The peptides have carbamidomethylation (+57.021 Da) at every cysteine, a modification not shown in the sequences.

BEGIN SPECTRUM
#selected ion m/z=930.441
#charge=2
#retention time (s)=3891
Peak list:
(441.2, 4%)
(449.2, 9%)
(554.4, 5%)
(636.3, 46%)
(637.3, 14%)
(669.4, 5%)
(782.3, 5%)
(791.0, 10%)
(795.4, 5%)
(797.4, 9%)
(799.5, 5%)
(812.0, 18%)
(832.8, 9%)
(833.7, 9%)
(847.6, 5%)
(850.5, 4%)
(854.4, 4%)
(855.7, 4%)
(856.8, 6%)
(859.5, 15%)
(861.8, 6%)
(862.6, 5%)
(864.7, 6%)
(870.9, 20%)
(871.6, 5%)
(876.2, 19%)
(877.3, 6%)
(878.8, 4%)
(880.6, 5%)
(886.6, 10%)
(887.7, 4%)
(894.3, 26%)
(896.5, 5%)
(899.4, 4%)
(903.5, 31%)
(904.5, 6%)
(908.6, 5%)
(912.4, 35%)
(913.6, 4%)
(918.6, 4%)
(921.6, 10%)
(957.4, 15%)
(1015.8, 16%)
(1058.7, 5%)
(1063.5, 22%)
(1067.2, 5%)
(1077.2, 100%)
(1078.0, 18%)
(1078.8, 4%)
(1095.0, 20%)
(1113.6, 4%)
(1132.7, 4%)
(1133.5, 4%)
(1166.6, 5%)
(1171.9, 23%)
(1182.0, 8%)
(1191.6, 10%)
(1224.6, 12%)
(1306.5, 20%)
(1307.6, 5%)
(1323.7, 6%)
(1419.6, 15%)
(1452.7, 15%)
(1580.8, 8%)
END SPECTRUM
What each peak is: 441.2 (b5+) | 554.4 (b6+) | 669.4 (b7+) | 791.0 (b15++) | 795.4 (y14++) | 797.4 (b8+) | 859.5 (y15++) | 870.9 (b16++) | 903.5 (y8+) | 904.5 (y8+ M+1) | 921.6 (precursor-H2O++) | 957.4 (b9+) | 1063.5 (y9+) | 1191.6 (y10+) | 1306.5 (y11+) | 1307.6 (y11+ M+1) | 1323.7 (b12+) | 1419.6 (y12+) | 1452.7 (b13+) | 1580.8 (b15+)
Top candidate: AAQGILDQCPRLEGACT
Estimated probability: 99%
Mods: only the fixed ones | Elemental formula: C75H126N24O27S2 | Bonds covered: 11 of 16 | Species: Homo sapiens | Specificity: one end was not made by the enzyme

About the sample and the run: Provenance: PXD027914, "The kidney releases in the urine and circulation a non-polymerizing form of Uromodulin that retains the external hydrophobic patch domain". The sample under study is from Homo sapiens. Sample conditions: method: Orbitrap Fusion Lumos, chymotrypsin digest, CID. For digestion, chymotrypsin was used. Precursor fragmentation: CID. Fragment tolerance: 0.5 m/z.